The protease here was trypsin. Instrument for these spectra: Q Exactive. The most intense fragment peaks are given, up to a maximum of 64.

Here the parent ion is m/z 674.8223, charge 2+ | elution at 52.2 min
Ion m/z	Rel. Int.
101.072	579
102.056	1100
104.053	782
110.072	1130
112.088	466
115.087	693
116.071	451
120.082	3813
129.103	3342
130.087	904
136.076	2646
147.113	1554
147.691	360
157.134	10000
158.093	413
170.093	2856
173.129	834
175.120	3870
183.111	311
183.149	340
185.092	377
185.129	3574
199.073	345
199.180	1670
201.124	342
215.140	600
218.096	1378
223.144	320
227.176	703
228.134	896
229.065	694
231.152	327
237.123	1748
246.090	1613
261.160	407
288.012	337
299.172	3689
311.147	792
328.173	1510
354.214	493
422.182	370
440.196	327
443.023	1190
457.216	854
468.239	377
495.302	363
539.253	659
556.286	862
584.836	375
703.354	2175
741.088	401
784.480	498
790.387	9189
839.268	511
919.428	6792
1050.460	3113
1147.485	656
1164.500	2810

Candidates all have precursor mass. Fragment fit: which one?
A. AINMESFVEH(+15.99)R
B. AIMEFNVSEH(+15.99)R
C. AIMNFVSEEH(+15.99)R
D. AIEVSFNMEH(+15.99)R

Option A. Looking at matched b and y ions, we get 10 for A, 5 for B, 6 for C and 5 for D.

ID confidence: 90%
Matched peaks: 175.120 y(1); 328.173 y(2); 457.216 y(3); 556.286 y(4); 703.354 y(5); 790.387 y(6); 919.428 y(7); 1050.460 y(8); 185.129 b(2); 299.172 b(3); 158.093 y(1)-NH3; 311.147 y(2)-NH3; 539.253 y(4)-NH3; 1147.485 y(9)-NH3; 157.134 a(2); 218.096 internal-NM-CO; 228.134 internal-IN; 246.090 internal-NM; 102.056 immonium E; 104.053 immonium M; 110.072 immonium H; 112.088 immonium R-NH3; 120.082 immonium F